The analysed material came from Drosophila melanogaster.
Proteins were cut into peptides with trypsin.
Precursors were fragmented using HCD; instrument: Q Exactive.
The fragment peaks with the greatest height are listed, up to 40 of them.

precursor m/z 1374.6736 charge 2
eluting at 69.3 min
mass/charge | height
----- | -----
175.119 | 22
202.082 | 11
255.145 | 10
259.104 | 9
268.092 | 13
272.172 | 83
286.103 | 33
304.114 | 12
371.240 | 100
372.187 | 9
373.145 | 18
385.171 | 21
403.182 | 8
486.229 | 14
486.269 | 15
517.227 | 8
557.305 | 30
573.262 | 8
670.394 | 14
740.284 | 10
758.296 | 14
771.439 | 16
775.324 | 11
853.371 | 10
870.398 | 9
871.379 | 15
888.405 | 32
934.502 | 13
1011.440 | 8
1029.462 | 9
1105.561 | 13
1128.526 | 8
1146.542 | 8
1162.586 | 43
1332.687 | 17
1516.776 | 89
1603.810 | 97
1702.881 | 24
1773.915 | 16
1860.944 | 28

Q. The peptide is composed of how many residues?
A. 28 amino acid residues.

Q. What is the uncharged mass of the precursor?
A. The m/z less the proton mass (1.00728), all multiplied by 2, is 2747.333 Da.

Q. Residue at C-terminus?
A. Residue: arginine (R).

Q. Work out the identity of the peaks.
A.
- y1 +R, 175.119
- y2 +P, 272.172
- y3 +V, 371.240
- y4 +D, 486.269
- y5 +A, 557.305
- y6 +L, 670.394
- y7 +T, 771.439
- y8 +Y, 934.502
- y10 +GN, 1105.561
- y11 +G, 1162.586
- y13 +GL, 1332.687
- y15 +PS, 1516.776
- y16 +S, 1603.810
- y17 +V, 1702.881
- y18 +A, 1773.915
- y19 +S, 1860.944
- b3 +DST, 304.114
- b4 +V, 403.182
- b5 +N, 517.227
- b8 +SGN, 775.324
- b9 +I, 888.405
- y2-17, 255.145
- b3-18, 286.103
- b4-18, 385.171
- b8-17, 758.296
- b9-18, 870.398
- b9-17, 871.379
- b11-17, 1029.462
- b12-17, 1128.526
- int(NS), 202.082
- int(NSG), 259.104
- int(SGNI), 372.187
- int(NSGN), 373.145

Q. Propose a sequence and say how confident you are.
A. DSTVNSGNISAVSPSGLGGNYTLADVPR
Reliability: firm, 99%

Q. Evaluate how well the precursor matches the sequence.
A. Calc. m/z 1374.6754, error -1.3 ppm.

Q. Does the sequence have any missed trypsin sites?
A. None present.